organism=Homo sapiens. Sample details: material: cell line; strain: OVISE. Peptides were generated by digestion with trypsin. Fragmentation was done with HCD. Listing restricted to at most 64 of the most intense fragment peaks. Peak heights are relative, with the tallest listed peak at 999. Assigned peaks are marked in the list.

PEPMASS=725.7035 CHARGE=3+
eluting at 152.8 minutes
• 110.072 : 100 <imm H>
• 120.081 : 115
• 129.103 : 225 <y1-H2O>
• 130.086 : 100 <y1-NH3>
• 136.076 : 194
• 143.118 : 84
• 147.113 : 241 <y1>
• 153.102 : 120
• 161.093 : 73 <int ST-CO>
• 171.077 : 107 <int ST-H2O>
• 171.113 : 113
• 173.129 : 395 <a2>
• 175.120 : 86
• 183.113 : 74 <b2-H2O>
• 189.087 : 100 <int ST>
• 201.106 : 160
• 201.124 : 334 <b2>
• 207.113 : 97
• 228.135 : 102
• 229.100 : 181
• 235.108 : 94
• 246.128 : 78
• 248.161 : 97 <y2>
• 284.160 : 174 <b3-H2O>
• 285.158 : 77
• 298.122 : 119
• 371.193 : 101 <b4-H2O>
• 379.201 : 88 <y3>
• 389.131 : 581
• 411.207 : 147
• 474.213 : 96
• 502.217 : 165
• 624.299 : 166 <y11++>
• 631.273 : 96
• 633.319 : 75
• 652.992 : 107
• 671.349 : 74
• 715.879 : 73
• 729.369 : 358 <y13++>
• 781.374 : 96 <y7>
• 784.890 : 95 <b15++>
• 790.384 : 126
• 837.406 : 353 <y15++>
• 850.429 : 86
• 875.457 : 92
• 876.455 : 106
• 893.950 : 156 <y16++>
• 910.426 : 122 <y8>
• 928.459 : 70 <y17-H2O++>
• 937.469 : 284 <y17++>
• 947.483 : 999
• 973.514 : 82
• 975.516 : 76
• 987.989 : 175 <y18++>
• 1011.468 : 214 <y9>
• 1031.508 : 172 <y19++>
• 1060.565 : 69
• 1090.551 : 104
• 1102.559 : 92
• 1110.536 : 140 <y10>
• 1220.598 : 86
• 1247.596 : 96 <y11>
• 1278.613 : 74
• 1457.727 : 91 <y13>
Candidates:
- LSTSLSEPIHVTESSVEMTK (confidence 0.99)
Calculated mass: 2174.0777 Da; From protein: Versican core protein (VCAN, P13611); Order not shown by the fragments: S6-E7, P8-I9, V16-E17